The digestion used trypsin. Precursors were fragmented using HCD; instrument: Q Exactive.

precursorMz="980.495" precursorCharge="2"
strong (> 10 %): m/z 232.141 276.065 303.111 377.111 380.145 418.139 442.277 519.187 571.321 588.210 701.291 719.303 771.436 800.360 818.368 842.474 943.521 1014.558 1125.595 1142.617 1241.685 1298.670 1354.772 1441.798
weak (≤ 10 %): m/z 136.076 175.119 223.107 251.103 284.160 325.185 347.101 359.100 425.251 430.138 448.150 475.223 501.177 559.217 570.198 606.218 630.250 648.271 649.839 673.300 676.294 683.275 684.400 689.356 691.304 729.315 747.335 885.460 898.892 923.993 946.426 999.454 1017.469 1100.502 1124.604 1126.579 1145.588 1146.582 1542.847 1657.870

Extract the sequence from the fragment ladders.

The precursor's neutral mass is 1958.975 Da, given m/z 980.495 and charge 2+.

y ladder (C-terminus first), start = water + proton (19.018):
y1 175.119: +156.101 = R
y2 232.141: +57.022 = G
y4 442.277: +210.136 = a gap consistent with L/I + P
y5 571.321: +129.044 = E
y6 684.400: +113.079 = L/I
y7 771.436: +87.036 = S
y8 842.474: +71.038 = A
y9 943.521: +101.047 = T
y10 1014.558: +71.037 = A
y11 1142.617: +128.059 = Q
y12 1241.685: +99.068 = V
y13 1354.772: +113.087 = L/I
y14 1441.798: +87.026 = S
y15 1542.847: +101.049 = T
y16 1657.870: +115.023 = D
MH+ - last y ion: 302.11 = an unread stretch

Starting from a proton (1.007), the b series reads from the N-terminus:
b? 303.111: +302.104 = an unread stretch
b? 418.139: +115.028 = D
b? 519.187: +101.048 = T
b? 606.218: +87.031 = S
b? 719.303: +113.085 = L/I
b? 818.368: +99.065 = V
b? 946.426: +128.058 = Q
b? 1017.469: +71.043 = A

Together the steps give <gap 302.104>DTSLVQATASLE<gap 210.136>GR, with each open stretch written as its mass. Mass does not tell L from I, so L stands for either.

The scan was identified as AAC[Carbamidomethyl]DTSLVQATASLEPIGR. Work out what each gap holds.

302.104: AAC[Carbamidomethyl], 302.105 by calculation
210.136: PI, 210.137 by calculation
Peptide mass: 1958.973 Da (calculated).

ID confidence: 0.99
Fragment annotation:
m/z 175.119: y_1
m/z 232.141: y_2
m/z 276.065: int C[Carbamidomethyl]D
m/z 303.111: b_3
m/z 347.101: int AC[Carbamidomethyl]D
m/z 359.100: int C[Carbamidomethyl]DT-H2O
m/z 377.111: int C[Carbamidomethyl]DT
m/z 418.139: b_4
m/z 425.251: y_4-NH3
m/z 442.277: y_4
m/z 448.150: int AC[Carbamidomethyl]DT
m/z 501.177: b_5-H2O
m/z 519.187: b_5
m/z 571.321: y_5
m/z 588.210: b_6-H2O
m/z 606.218: b_6
m/z 684.400: y_6
m/z 691.304: a_7
m/z 701.291: b_7-H2O
m/z 719.303: b_7
m/z 771.436: y_7
m/z 800.360: b_8-H2O
m/z 818.368: b_8
m/z 842.474: y_8
m/z 943.521: y_9
m/z 946.426: b_9
m/z 999.454: b_10-H2O
m/z 1014.558: y_10
m/z 1017.469: b_10
m/z 1100.502: b_11-H2O
m/z 1124.604: y_11-H2O
m/z 1125.595: y_11-NH3
m/z 1142.617: y_11
m/z 1241.685: y_12
m/z 1354.772: y_13
m/z 1441.798: y_14
m/z 1542.847: y_15
m/z 1657.870: y_16